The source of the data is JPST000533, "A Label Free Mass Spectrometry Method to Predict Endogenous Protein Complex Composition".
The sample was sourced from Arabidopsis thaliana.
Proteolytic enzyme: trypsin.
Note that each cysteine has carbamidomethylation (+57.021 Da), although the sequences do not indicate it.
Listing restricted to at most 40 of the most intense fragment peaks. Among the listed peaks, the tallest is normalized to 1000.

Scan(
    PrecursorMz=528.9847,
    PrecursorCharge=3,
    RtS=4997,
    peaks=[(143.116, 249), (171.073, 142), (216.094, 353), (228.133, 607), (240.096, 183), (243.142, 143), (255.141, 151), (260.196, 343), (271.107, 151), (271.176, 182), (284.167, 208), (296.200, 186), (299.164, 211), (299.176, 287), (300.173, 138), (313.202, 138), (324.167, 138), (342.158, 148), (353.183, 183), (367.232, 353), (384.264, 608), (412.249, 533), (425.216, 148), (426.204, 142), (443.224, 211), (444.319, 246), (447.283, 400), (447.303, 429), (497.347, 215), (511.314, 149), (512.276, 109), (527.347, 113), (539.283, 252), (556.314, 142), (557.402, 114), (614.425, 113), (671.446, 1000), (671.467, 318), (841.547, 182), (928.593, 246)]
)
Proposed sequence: SGALNLTSGIGGLALLK
Estimated probability: 50%
Lower-ranked matches: SGAINLTSGIGGLALLK 50%
I/L variants: identical fragment masses.
Identified fragments for the first candidate: b3 = 216.094 | internal-GIG = 228.133 | y2 = 260.196 | b5-H2O = 425.216 | b5-NH3 = 426.204 | b5 = 443.224 | y4 = 444.319 | b6-NH3 = 539.283 | b6 = 556.314 | y5 = 557.402 | y6 = 614.425 | y7 = 671.446 | y9 = 841.547 | y10 = 928.593